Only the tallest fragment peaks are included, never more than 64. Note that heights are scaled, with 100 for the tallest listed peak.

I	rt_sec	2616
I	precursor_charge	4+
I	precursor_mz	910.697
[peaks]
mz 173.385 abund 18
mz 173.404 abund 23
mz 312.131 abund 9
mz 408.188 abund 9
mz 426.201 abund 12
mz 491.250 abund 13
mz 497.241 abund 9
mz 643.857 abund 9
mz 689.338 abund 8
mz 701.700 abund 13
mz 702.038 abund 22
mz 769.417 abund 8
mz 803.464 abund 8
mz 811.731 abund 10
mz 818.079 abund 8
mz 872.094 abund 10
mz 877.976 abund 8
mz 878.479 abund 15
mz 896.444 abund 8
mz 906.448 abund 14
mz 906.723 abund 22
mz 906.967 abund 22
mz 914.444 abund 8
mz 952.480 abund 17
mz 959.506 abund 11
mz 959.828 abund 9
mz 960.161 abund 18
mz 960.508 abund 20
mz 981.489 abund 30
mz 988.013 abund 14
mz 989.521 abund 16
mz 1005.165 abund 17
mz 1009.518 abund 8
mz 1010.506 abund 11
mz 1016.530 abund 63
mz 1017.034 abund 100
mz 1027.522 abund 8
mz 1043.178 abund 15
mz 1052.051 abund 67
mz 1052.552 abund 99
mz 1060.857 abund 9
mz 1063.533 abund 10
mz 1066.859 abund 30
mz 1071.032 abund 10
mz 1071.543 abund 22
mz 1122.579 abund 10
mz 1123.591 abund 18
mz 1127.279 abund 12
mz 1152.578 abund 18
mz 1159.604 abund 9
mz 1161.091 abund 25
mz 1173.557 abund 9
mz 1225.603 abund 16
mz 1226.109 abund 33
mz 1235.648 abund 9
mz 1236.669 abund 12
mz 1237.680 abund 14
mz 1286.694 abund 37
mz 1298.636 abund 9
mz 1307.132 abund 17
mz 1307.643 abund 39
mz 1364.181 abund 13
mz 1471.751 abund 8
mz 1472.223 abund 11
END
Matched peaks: y8 at 803.464, y10 +AD at 989.521, y13 +PTV at 1286.694, y13(2+) at 643.857, y17(2+) at 877.976, y18(2+) +Y at 959.506, y19(2+) +G at 988.013, y20(2+) +G at 1016.530, y21(2+) +A at 1052.051, y21(3+) at 701.700, y22(2+) +W[Dioxidation] at 1161.091, y23(2+) +E at 1225.603, y24(2+) +Y at 1307.132, b11 at 914.444, b12 +L at 1027.522, y22-NH3(2+) at 1152.578, y24-NH3(2+) at 1298.636, b4-H2O at 312.131, b5-NH3 at 426.201, b6-NH3 at 497.241, b12-H2O at 1009.518, b12-NH3 at 1010.506, b13-NH3 at 1173.557, parent-NH3(4+) at 906.448, y21(3+) 13C at 702.038, y17(2+) 13C at 878.479, y20(2+) 13C at 1017.034, y21(2+) 13C at 1052.552, y23(2+) 13C at 1226.109, y24(2+) 13C at 1307.643
Best candidate: ANGSIANASGALYEW[Dioxidation]AGGYAFHLPTVADAGKIEASK - 40%
Neutral mass: 3638.759 Da

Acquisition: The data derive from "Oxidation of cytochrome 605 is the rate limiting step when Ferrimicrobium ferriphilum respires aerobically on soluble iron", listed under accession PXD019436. Material from Ferrimicrobium acidiphilum DSM 19497 was analysed. Recorded for this sample: run type: fraction series; strain: DSM 19497; material: cells; fraction: basic reverse phase fraction 02. Digested with trypsin. Instrument: Orbitrap Fusion, HCD.